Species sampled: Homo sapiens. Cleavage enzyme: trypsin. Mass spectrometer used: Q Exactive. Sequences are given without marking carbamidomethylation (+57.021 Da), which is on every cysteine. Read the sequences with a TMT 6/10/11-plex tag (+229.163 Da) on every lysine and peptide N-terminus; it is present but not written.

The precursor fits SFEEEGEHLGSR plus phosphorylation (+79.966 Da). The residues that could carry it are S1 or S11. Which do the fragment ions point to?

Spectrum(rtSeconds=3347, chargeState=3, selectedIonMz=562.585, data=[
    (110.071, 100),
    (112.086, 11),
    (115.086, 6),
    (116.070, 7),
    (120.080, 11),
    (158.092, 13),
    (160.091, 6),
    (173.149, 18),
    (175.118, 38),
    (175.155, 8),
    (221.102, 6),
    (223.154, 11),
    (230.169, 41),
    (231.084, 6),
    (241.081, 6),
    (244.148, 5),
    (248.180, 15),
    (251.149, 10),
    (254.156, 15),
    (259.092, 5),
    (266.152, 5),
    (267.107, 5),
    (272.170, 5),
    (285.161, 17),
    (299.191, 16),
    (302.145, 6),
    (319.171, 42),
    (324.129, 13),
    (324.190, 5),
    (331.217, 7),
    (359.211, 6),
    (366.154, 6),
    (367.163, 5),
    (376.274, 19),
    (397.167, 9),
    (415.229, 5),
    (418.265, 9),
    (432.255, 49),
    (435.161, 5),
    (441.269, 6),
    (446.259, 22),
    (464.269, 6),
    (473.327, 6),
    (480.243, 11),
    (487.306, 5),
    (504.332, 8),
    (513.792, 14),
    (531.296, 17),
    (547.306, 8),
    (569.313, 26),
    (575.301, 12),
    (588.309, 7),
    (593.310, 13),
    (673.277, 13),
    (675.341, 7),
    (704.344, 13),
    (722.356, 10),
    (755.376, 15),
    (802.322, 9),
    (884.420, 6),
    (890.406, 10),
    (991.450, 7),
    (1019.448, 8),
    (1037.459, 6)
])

The modification is assigned to S1: S[+79.9663]FEEEGEHLGSR. The evidence from y3 at 319.171, y4 at 432.255 and y5 at 569.313 fits S1 and not S11.

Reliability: very high, 99%
What each peak is:
110.07	imm H
432.26	y4
319.17	y3
230.17	whole tag
175.12	y1
569.31	y5
446.26	b2-98
285.16	y5(2+)
755.38	y7
673.28	b3
324.13	int GEH
158.09	y1-17
704.34	b4-98
575.30	b3-98
120.08	imm F
112.09	imm R-17
223.15	int HL-28
890.41	b6-98
251.15	int HL
397.17	b1
802.32	b4
1019.45	b7-98
241.08	int EE-18
160.09	y3(2+)
302.15	y3-17
884.42	y8
415.23	y4-17
267.11	int EH
259.09	int EE